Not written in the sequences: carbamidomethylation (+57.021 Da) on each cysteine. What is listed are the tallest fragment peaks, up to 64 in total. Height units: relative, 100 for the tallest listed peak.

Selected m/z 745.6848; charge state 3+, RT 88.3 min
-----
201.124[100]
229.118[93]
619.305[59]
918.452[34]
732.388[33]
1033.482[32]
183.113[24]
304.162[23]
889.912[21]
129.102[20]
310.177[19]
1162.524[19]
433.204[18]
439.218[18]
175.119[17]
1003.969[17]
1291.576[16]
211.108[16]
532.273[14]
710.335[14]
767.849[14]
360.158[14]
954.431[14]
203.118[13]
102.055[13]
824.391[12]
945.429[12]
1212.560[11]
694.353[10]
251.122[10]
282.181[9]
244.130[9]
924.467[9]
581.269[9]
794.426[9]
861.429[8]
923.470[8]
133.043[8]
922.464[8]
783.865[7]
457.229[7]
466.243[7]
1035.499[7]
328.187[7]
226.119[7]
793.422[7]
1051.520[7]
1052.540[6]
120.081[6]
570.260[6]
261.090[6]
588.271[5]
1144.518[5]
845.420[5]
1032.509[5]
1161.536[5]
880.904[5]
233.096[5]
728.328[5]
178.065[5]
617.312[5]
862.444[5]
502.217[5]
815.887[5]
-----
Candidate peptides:
1. EVVEMLDKEEN(deam)GELSVEER, near certain
Molecular formula: C92H151N23O39S | Monoisotopic mass: 2234.0260 Da | Mass error: +2.9 ppm | Explained intensity: 74% | Bond coverage: 17 of 18 | Protein: 14-3-3 domain-containing protein (DPMN_189858, A0A9D4IB75) | Protein positions: 29-47 | Measured neutral mass: 2234.033 Da
Matched peaks: 175.12 [y1], 304.16 [y2], 433.20 [y3], 532.27 [y4], 619.31 [y5], 732.39 [y6], 861.43 [y7], 918.45 [y8], 1033.48 [y9], 1162.52 [y10], 1291.58 [y11], 710.34 [y12^2], 767.85 [y13^2], 824.39 [y14^2], 889.91 [y15^2], 954.43 [y16^2], 1003.97 [y17^2], 229.12 [b2], 328.19 [b3], 457.23 [b4], 588.27 [b5], 1144.52 [y10-18], 880.90 [y15-18^2], 945.43 [y16-18^2], 211.11 [b2-18], 310.18 [b3-18], 439.22 [b4-18], 570.26 [b5-18], 102.06 [a1], 201.12 [a2], 233.10 [internal EM-28], 244.13 [internal DK], 261.09 [internal EM], 360.16 [internal VEM], 502.22 [internal DKEE]

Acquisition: Species sampled: Dreissena rostriformis bugensis. The proteins were cleaved with trypsin. Instrument used: Q Exactive HF-X.